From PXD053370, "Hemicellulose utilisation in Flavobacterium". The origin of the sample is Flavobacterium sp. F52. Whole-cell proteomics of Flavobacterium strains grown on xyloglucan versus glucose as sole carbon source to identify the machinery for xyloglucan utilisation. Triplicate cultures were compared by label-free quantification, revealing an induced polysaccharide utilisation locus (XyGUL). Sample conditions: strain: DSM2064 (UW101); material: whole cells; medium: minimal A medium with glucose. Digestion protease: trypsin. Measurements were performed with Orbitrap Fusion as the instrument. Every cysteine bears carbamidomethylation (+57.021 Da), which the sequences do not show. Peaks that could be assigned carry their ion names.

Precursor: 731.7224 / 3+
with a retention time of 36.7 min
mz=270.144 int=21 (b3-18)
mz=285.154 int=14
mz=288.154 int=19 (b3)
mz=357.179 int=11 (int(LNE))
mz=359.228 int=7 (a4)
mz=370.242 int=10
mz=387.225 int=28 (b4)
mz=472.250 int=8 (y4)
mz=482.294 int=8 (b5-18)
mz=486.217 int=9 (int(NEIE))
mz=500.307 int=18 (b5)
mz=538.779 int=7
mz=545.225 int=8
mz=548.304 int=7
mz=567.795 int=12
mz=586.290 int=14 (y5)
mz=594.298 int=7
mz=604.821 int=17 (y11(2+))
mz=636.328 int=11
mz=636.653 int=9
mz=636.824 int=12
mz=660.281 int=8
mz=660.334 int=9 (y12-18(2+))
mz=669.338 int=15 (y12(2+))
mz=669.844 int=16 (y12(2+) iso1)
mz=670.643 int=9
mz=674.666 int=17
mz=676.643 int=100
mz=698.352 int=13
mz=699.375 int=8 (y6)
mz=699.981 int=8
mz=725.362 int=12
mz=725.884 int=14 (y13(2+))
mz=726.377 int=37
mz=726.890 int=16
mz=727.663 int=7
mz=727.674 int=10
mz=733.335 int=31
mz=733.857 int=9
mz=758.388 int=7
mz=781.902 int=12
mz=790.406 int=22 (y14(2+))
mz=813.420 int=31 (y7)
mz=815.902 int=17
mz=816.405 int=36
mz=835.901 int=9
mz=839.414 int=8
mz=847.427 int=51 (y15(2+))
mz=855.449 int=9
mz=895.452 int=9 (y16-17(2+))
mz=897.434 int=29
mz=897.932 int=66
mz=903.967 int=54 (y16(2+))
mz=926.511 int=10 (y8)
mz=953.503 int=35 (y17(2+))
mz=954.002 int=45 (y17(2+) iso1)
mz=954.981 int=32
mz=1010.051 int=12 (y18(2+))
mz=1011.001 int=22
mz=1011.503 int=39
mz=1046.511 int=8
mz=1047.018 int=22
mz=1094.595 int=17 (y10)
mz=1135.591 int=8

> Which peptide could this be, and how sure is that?
SSIVLNEIENPALNINSTHK (99%)

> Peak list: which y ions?
y4, y5, y6, y7, y8, y10, y11, y12, y13, y14, y15, y16, y17 and y18.

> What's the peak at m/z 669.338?
m/z 669.338 is labelled y12(2+), which refers to the last 12 residues (ENPALNINSTHK), charge 2+.

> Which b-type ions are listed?
b3, b4 and b5.